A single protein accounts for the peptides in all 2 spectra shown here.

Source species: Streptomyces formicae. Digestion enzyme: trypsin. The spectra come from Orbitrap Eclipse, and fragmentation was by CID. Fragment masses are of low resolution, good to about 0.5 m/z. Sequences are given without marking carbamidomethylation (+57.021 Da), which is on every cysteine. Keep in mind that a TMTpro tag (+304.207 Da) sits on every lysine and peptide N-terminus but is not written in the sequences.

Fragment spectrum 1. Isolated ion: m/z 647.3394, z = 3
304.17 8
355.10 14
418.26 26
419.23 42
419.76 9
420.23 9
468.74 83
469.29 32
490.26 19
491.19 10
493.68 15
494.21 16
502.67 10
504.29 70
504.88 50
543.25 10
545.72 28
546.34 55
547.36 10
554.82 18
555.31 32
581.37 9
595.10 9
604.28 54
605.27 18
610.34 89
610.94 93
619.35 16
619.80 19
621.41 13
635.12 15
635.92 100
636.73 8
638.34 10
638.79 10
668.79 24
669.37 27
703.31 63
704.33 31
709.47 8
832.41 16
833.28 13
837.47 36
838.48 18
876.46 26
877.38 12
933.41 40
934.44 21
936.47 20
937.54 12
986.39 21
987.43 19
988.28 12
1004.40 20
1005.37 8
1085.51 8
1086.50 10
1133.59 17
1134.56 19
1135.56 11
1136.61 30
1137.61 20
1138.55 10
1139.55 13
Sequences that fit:
1. IGAYQVATEVNGEER (0.99)
Labelled peaks: y2+ (304.17); y4+ (490.26); y5+ (604.28); y6+ (703.31); y7+ (832.41); y8+ (933.41); y9+ (1004.40); y9++ (502.67); b1+ (418.26); b3+ (546.34); b4+ (709.47); b5+ (837.47); b5++ (419.23); b6+ (936.47); b7++ (504.29); b8++ (555.31); b9++ (619.80); b10++ (669.37); y10-H2O+ (1085.51); y10-NH3+ (1086.50); b9-H2O++ (610.34); b3+ 13C (547.36); y5+ 13C (605.27); y6+ 13C (704.33); b5+ 13C (838.48); y8+ 13C (934.44); b6+ 13C (937.54); y9+ 13C (1005.37)

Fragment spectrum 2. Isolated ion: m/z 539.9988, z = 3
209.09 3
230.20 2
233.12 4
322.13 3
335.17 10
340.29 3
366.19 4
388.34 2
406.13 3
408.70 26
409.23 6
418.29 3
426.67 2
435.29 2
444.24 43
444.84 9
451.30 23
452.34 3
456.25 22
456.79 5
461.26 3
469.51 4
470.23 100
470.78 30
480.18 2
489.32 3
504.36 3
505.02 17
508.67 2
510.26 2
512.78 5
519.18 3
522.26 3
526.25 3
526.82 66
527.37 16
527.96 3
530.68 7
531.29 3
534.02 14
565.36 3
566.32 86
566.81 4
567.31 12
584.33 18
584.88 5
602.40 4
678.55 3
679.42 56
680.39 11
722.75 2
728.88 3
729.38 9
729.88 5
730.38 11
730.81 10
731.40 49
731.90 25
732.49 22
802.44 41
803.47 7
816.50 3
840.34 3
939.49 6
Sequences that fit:
1. IAIEAHLDK (0.99)
Labelled peaks: y1+ (451.30); y2+ (566.32); y3+ (679.42); y4+ (816.50); y4++ (408.70); y5++ (444.24); y7++ (565.36); b1+ (418.29); b2+ (489.32); b3+ (602.40); b4+ (731.40); b4++ (366.19); b5+ (802.44); b6+ (939.49); b6++ (470.23); b7++ (526.82); b8++ or b3-H2O+ (584.33); precursor-H2O+++ (534.02); y1+ 13C (452.34); y3+ 13C (680.39); b5+ 13C (803.47)

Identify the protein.
Translation initiation factor IF-2 (infB, A0A291QGN2).

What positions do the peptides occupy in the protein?
IGAYQVATEVNGEER (145-159), IAIEAHLDK (290-298).

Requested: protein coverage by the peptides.
The sequence coverage is 24 of 613 residues, equal to 4%.